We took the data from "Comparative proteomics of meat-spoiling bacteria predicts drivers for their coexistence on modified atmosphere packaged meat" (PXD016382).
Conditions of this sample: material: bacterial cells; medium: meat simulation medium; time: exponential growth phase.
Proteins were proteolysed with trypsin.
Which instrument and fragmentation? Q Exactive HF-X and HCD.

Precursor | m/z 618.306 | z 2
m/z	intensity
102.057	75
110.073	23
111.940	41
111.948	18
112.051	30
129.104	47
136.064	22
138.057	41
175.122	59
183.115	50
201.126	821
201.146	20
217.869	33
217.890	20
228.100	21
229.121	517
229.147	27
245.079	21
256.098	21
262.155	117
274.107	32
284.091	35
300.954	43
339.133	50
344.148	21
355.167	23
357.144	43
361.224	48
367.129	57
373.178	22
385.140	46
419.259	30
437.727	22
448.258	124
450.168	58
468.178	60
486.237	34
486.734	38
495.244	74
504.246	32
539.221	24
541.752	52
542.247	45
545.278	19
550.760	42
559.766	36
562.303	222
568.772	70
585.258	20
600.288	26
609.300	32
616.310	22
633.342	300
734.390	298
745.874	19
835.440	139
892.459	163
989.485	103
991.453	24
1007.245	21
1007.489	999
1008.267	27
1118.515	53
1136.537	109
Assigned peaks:
ion	m/z
y1	175.122
y2	262.155
y3	361.224
y4	448.258
y5	562.303
y6	633.342
y7	734.390
y8	835.440
y9	892.459
y10	1007.489
y10(2+)	504.246
y11	1136.537
y11(2+)	568.772
b2	229.121
b3	344.148
y5-NH3	545.278
y6-NH3	616.310
y9-H2O(2+)	437.727
y10-H2O	989.485
y10-H2O(2+)	495.244
y11-H2O	1118.515
y11-H2O(2+)	559.766
b6-H2O	585.258
a2	201.126
precursor-H2O(2+)	609.300
internal EN[+0.9840]	245.079
internal N[+0.9840]GT-H2O	256.098
internal N[+0.9840]GT	274.107
imm. E	102.057
Suggested sequence: VEN[+0.9840]GTTANSVSR - near certain
Modified residues: deamidation on N3 | Elemental formula: C48H82N16O22 | Bonds covered: 11 of 11 | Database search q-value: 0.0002 | Measured neutral mass: 1234.597 Da